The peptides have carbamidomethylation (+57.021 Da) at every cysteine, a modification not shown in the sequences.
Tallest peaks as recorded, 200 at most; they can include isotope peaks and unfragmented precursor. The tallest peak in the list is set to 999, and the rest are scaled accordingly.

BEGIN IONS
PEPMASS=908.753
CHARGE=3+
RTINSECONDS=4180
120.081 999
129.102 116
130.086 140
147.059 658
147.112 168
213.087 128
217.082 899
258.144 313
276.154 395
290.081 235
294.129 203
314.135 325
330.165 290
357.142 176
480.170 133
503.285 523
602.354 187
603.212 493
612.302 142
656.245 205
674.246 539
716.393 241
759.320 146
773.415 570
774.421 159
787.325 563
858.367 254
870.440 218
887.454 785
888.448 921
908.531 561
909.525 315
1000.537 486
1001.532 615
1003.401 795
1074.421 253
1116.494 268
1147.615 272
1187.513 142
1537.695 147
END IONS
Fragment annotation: none made
Top candidate: unknown
Observed mass: 2723.237 Da

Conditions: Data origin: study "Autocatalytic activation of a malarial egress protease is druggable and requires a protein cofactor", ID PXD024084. The sample originates from Plasmodium falciparum 3D7. Conditions of this sample: material: schizonts (in human erythrocytes); extract: anti-HA immunoprecipitate, SDS-PAGE gel band; fraction: gel band A. For digestion, trypsin was used. How were the spectra acquired? On Orbitrap Fusion Lumos, using HCD.